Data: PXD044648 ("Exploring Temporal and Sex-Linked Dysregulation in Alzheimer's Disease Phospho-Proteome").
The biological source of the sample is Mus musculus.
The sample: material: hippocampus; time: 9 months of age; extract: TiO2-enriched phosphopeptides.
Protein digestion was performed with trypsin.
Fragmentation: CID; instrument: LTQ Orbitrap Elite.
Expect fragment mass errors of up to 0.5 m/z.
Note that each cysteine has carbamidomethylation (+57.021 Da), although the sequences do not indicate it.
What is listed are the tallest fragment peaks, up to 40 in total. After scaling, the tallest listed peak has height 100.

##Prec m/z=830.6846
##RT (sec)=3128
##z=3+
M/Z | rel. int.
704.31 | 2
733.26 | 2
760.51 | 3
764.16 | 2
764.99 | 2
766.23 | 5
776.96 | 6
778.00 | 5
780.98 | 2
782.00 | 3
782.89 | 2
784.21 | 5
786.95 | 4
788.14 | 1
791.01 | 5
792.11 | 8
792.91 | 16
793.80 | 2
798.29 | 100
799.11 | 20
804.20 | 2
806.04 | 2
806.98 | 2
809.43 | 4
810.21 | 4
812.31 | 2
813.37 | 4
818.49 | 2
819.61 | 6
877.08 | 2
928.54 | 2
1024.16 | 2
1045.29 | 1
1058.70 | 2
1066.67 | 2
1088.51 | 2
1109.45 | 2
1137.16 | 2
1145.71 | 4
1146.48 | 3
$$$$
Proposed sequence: RESVVS(ph)GDDRAEEDM(ox)DDVLEK
Reliability: weak
Other contenders: RES(ph)VVSGDDRAEEDM(ox)DDVLEK (weak)
Peak annotations (first sequence):
791.01	y13²⁺
877.08	y15²⁺
813.37	b14²⁺
798.29	precursor-H3PO4³⁺